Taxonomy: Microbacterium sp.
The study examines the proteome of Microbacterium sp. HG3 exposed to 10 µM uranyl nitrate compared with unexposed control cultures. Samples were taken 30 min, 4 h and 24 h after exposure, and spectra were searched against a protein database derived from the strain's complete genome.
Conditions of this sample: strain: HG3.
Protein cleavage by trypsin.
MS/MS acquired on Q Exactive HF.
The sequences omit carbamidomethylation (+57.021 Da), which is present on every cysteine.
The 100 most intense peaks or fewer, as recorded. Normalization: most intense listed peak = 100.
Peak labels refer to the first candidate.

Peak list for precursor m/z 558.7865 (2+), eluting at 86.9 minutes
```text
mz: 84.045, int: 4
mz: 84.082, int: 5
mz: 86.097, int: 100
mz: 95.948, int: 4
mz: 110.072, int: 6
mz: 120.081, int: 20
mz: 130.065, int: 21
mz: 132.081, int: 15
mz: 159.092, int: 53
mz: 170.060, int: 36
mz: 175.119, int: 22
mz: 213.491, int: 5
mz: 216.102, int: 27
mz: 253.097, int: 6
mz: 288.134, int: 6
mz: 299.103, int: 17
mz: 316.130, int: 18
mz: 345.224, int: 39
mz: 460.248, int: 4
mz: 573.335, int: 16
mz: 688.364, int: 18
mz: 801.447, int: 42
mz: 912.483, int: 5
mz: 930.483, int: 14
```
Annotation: 84.045 -> imm E-H2O, 86.097 -> imm L/I, 159.092 -> imm W, 175.119 -> y1, 288.134 -> a2, 316.130 -> b2, 345.224 -> y3, 460.248 -> y4, 573.335 -> y5, 688.364 -> y6, 801.447 -> y7, 912.483 -> y8-H2O, 930.483 -> y8
Possible peptides:
- WELDLDGIR (99%)
Modifications: none
Formula: C50H77N13O16
Calculated monoisotopic mass: 1115.5611 Da
Matched intensity: 68%
Bonds covered: 7 of 8
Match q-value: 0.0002
Neutral mass: 1115.558 Da
Residues whose order the peaks leave open: G7-I8